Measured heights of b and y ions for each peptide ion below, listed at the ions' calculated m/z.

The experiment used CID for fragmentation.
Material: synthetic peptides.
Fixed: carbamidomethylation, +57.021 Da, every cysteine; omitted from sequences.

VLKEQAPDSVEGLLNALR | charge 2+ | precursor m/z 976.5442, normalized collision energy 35
359.24[1] [y3] / 470.30[6] [b4] / 473.28[3] [y4] / 586.37[5] [y5] /
598.36[5] [b5] / 642.35[1] [y12++] / 669.39[19] [b6] / 699.45[2] [y6] /
756.47[15] [y7] / 870.47[34] [y16++] / 881.47[9] [b8] / 885.52[12] [y8] /
889.49[2] [b17++] / 927.01[4] [y17++] / 984.58[4] [y9] / 1067.57[4] [b10] /
1071.62[24] [y10] / 1186.64[3] [y11] / 1196.62[6] [b11] / 1283.70[100] [y12] /
1354.73[27] [y13] / 1366.72[3] [b13] / 1479.81[3] [b14] / 1482.79[10] [y14] /
1593.85[4] [b15] / 1611.83[12] [y15] / 1777.97[3] [b17]

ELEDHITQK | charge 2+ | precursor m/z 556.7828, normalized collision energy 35
243.13[14] [b2] / 245.16[8] [y4++] / 275.17[20] [y2] / 313.68[16] [y5++] /
369.18[1] [b6++] / 371.20[27] [y6++] / 372.18[9] [b3] / 376.22[100] [y3] /
419.70[2] [b7++] / 435.72[40] [y7++] / 483.73[15] [b8++] / 487.20[8] [b4] /
489.30[41] [y4] / 492.26[75] [y8++] / 624.26[16] [b5] / 626.36[49] [y5] /
737.35[47] [b6] / 741.39[65] [y6] / 838.39[38] [b7] / 870.43[61] [y7] /
966.45[39] [b8] / 983.52[6] [y8]

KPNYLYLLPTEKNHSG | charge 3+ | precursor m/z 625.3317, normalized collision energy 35
226.15[1] [b2] / 271.64[2] [y5++] / 300.13[1] [y3] / 340.20[3] [b3] /
386.68[1] [y7++] / 390.21[3] [b6++] / 414.17[3] [y4] / 435.21[90] [y8++] /
446.75[9] [b7++] / 491.75[7] [y9++] / 503.26[7] [b4] / 542.27[7] [y5] /
548.29[4] [y10++] / 551.82[2] [b9++] / 602.34[1] [b10++] / 616.35[10] [b5] /
666.86[1] [b11++] / 671.31[8] [y6] / 686.37[3] [y12++] / 730.91[2] [b12++] /
767.90[2] [y13++] / 772.36[10] [y7] / 779.41[27] [b6] / 787.93[4] [b13++] /
824.92[7] [y14++] / 856.46[21] [b14++] / 869.41[100] [y8] / 873.45[34] [y15++] /
892.49[61] [b7] / 982.50[4] [y9] / 1005.58[59] [b8]

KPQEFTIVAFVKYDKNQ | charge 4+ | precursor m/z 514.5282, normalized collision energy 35
226.15[1] [b2] / 242.13[6] [b4++] / 298.83[2] [y7+++] / 315.67[2] [b5++] /
334.16[2] [y5++] / 347.85[1] [y8+++] / 354.21[1] [b3] / 366.19[12] [b6++] /
371.53[12] [y9+++] / 389.21[1] [y3] / 398.20[3] [y6++] / 404.55[55] [y10+++] /
422.73[16] [b7++] / 442.25[28] [y11+++] / 447.74[16] [y7++] / 463.60[14] [b12+++] /
472.27[25] [b8++] / 475.93[11] [y12+++] / 483.26[6] [b4] / 504.24[3] [y4] /
521.27[37] [y8++] / 524.95[2] [y13+++] / 556.79[84] [y9++] / 581.32[2] [b10++] /
599.00[2] [b15+++] / 606.32[100] [y10++] / 610.65[2] [y15+++] / 630.32[7] [b5] /
637.01[9] [b16+++] / 643.00[2] [y16+++] / 662.87[37] [y11++] / 667.30[5] [y5] /
694.90[1] [b12++] / 713.39[20] [y12++] / 731.37[18] [b6] / 795.40[1] [y6] /
844.46[21] [b7] / 943.52[2] [b8]

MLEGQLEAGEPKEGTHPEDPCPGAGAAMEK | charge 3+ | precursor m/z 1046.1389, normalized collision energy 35
374.17[2] [b3] / 407.20[2] [y3] / 478.23[2] [y4] / 496.22[2] [y10++] /
544.75[2] [y11++] / 549.27[2] [y5] / 559.25[4] [b5] / 602.26[1] [y12++] /
606.29[5] [y6] / 642.32[3] [b12++] / 666.78[2] [y13++] / 672.34[5] [b6] /
677.33[2] [y7] / 706.84[2] [b13++] / 715.31[24] [y14++] / 783.84[4] [y15++] /
801.38[8] [b7] / 831.40[16] [y9] / 834.36[3] [y16++] / 854.40[22] [b16++] /
862.87[12] [y17++] / 872.42[4] [b8] / 902.93[12] [b17++] / 927.39[5] [y18++] /
929.44[4] [b9] / 967.45[12] [b18++] / 991.43[23] [y10] / 1024.97[86] [b19++] /
1058.48[8] [b10] / 1088.49[100] [y11] / 1104.49[5] [y21++] / 1133.00[33] [y22++] /
1153.51[6] [b21++] / 1155.54[4] [b11] / 1168.52[31] [y23++] / 1203.51[7] [y12] /
1230.54[1] [b23++] / 1233.04[22] [y24++] / 1266.06[1] [b24++] / 1283.63[2] [b12] /
1289.58[19] [y25++] / 1294.57[2] [b25++] / 1330.09[3] [b26++] / 1353.61[2] [y26++] /
1365.61[3] [b27++] / 1412.67[5] [b13] / 1429.61[23] [y14] / 1495.65[5] [b29++] /
1570.74[2] [b15] / 1707.80[6] [b16] / 1804.85[2] [b17]

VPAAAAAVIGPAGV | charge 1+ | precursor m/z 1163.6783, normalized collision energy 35
339.20[2] [b4] / 400.22[2] [y5] / 410.24[5] [b5] / 481.28[8] [b6] /
513.30[7] [y6] / 552.31[48] [b7] / 612.37[5] [y7] / 651.38[71] [b8] /
683.41[3] [y8] / 754.45[1] [y9] / 764.47[100] [b9] / 821.49[66] [b10] /
825.48[2] [y10] / 896.52[2] [y11] / 918.54[4] [b11] / 967.56[1] [y12] /
989.58[24] [b12] / 1046.60[33] [b13] / 1064.61[2] [y13]

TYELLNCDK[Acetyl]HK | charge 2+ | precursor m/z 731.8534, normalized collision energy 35
265.12[17] [b2] / 284.17[5] [y2] / 394.16[33] [b3] / 422.19[3] [y6++] /
454.28[16] [y3] / 478.73[3] [y7++] / 507.24[33] [b4] / 535.28[17] [y8++] /
569.30[11] [y4] / 599.80[32] [y9++] / 620.33[11] [b5] / 658.80[4] [b10++] /
681.33[8] [y10++] / 843.38[100] [y6] / 894.40[2] [b7] / 956.46[64] [y7] /
1009.43[6] [b8] / 1069.55[41] [y8] / 1179.54[4] [b9] / 1198.59[20] [y9] /
1316.59[13] [b10]

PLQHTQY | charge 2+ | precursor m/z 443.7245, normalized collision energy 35
182.08[100] [y1] / 211.14[14] [b2] / 238.63[8] [b4++] / 274.63[2] [y4++] /
289.16[12] [b5++] / 310.14[8] [y2] / 339.20[38] [b3] / 353.19[70] [b6++] /
395.20[3] [y6++] / 411.19[15] [y3] / 476.26[16] [b4] / 548.25[46] [y4] /
577.31[15] [b5] / 676.30[20] [y5] / 705.37[23] [b6] / 789.39[8] [y6]

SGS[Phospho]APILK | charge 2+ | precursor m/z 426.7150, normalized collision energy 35
145.06[39] [b2] / 147.11[43] [y1] / 235.67[23] [y4++] / 260.20[39] [y2] /
271.19[1] [y5++] / 312.06[20] [b3] / 354.69[4] [y6++] / 373.28[10] [y3] /
383.10[22] [b4] / 470.33[100] [y4] / 480.15[2] [b5] / 541.37[45] [y5] /
593.23[15] [b6] / 706.32[6] [b7] / 708.37[64] [y6] / 765.39[14] [y7]

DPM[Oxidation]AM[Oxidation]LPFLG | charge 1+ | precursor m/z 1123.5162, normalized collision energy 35
431.16[2] [b4] / 433.24[3] [y4] / 546.33[3] [y5] / 578.19[7] [b5] /
691.28[59] [b6] / 693.36[3] [y6] / 764.40[2] [y7] / 788.33[2] [b7] /
911.44[3] [y8] / 935.40[18] [b8] / 1008.49[5] [y9] / 1048.48[100] [b9]

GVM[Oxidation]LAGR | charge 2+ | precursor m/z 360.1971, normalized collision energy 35
157.10[14] [b2] / 175.12[4] [y1] / 232.14[14] [y2] / 282.15[100] [y5++] /
303.18[18] [y3] / 304.13[30] [b3] / 331.69[8] [y6++] / 416.26[38] [y4] /
417.22[17] [b4] / 488.25[16] [b5] / 545.28[2] [b6] / 563.30[61] [y5]

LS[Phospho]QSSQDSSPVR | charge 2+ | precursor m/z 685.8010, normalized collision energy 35
274.19[1] [y2] / 281.09[7] [b2] / 330.67[5] [y6++] / 371.24[58] [y3] /
409.15[3] [b3] / 438.21[2] [y8++] / 458.27[45] [y4] / 481.73[4] [y9++] /
496.18[8] [b4] / 545.30[57] [y5] / 545.76[100] [y10++] / 583.21[19] [b5] /
629.26[89] [y11++] / 660.33[58] [y6] / 711.27[6] [b6] / 788.39[68] [y7] /
826.30[23] [b7] / 875.42[23] [y8] / 913.33[6] [b8] / 962.45[33] [y9] /
1000.36[4] [b9] / 1090.51[21] [y10] / 1196.48[8] [b11] / 1257.51[1] [y11]

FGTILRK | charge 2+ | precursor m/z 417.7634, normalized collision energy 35
147.11[11] [y1] / 205.10[26] [b2] / 265.19[3] [y4++] / 303.21[19] [y2] /
306.14[100] [b3] / 315.72[60] [y5++] / 344.23[54] [y6++] / 344.71[24] [b6++] /
529.38[54] [y4] / 532.31[4] [b5] / 630.43[44] [y5] / 687.45[34] [y6] /
688.41[36] [b6]